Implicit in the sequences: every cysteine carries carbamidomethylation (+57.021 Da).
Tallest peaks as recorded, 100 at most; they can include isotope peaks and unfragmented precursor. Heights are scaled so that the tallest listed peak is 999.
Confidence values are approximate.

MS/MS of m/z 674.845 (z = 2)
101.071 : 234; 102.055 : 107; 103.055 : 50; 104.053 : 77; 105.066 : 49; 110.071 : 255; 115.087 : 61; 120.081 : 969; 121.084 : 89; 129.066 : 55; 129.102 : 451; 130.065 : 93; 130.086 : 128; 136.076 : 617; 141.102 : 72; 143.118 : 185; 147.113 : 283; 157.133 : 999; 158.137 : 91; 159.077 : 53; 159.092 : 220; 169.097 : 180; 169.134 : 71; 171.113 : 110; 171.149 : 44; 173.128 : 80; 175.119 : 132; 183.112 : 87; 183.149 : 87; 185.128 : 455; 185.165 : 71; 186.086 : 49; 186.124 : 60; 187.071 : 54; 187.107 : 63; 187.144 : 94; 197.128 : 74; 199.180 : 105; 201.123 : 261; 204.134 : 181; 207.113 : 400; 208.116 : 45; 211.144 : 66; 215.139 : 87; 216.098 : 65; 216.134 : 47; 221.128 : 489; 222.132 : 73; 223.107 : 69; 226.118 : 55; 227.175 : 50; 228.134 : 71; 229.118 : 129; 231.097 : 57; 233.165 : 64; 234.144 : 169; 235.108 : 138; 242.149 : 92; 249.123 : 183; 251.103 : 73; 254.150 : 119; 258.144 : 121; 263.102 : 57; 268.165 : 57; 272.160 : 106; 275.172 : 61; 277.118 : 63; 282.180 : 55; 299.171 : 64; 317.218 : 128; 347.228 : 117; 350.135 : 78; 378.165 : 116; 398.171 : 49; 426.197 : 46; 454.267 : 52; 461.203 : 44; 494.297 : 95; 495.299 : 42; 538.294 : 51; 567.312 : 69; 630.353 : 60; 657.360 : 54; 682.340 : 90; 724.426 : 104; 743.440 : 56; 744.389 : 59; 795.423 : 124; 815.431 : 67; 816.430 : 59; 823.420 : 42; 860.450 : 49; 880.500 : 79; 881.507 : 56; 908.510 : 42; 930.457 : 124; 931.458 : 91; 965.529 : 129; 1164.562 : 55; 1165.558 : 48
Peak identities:
y1 +K 147.113
y2 +S 234.144
y3 +L 347.228
y4 +F 494.297
y5 +Y 657.360
y6 +S 744.389
y7 +A 815.431
y8 +D 930.457
y10 +SF 1164.562
b2 +AL 185.128
b3 +S 272.160
y1-18 129.102
y1-17 130.086
y2-18 216.134
b3-18 254.150
a2 157.133
SFD internal 350.135
SYF internal 398.171
immonium F 120.081
immonium Y 136.076
immonium F isotope 121.084
a2 isotope 158.137
y4 isotope 495.299
y7 isotope 816.430
y8 isotope 931.458
y10 isotope 1165.558
Peptide matches:
1. ALSFDASYFLSK, high, 99%
Intensity explained: 43%
Precursor neutral mass: 1347.675 Da
Order taken from the database: A1-L2

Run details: The protein sample was treated with trypsin for digestion. Fragmentation: HCD; instrument: Q Exactive.